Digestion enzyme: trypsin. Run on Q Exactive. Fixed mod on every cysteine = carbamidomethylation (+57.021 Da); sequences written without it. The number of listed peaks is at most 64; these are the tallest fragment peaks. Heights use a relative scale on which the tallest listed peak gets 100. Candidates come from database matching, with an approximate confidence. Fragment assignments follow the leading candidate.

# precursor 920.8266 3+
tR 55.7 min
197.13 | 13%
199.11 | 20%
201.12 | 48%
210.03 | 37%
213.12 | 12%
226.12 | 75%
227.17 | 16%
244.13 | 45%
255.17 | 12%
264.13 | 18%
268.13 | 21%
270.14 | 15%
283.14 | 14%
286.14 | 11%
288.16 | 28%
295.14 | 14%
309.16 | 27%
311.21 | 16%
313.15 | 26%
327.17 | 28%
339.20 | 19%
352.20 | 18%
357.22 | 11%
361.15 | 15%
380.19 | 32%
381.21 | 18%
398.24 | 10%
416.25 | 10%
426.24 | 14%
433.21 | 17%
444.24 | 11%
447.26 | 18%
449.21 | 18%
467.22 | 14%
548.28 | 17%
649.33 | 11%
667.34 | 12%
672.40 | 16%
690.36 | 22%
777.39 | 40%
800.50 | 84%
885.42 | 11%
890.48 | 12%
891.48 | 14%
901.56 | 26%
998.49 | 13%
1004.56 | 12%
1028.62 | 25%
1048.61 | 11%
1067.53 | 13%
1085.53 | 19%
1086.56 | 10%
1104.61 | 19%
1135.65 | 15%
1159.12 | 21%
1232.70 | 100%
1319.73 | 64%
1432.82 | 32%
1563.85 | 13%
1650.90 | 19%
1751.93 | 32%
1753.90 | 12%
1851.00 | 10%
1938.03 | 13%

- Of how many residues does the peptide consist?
  28 residues long.

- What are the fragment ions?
  * 800.50 = y7+
* 901.56 = y8+
* 1048.61 = y9+
* 1135.65 = y10+
* 1232.70 = y11+
* 1319.73 = y12+
* 1432.82 = y13+
* 1563.85 = y14+
* 1650.90 = y15+
* 1751.93 = y16+
* 1851.00 = y17+
* 1938.03 = y18+
* 1159.12 = y23++
* 244.13 = b3+
* 357.22 = b4+
* 444.24 = b5+
* 226.12 = b3-H2O+
* 339.20 = b4-H2O+
* 426.24 = b5-H2O+
* 416.25 = a5+
* 199.11 = int. TP
* 201.12 = int. SL
* 268.13 = int. PTS-H2O
* 270.14 = int. SLS-H2O
* 283.14 = int. GPGA
* 286.14 = int. PTS
* 288.16 = int. SLS
* 309.16 = int. PGPG
* 313.15 = int. PGAS
* 380.19 = int. PGPGA
* 433.21 = int. TSML
* 467.22 = int. PGPGAS

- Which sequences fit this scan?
  GVSLSPGPGASVTSMLSPSFTPTSVIRK, probability 0.99

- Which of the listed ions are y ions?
  y7, y8, y9, y10, y11, y12, y13, y14, y15, y16, y17, y18 and y23.

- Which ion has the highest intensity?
  m/z 1232.70 corresponds to y11+, i.e. the last 11 residues (PSFTPTSVIRK), charge 1+.

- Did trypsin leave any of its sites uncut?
  Yes: after R27 (1 in all).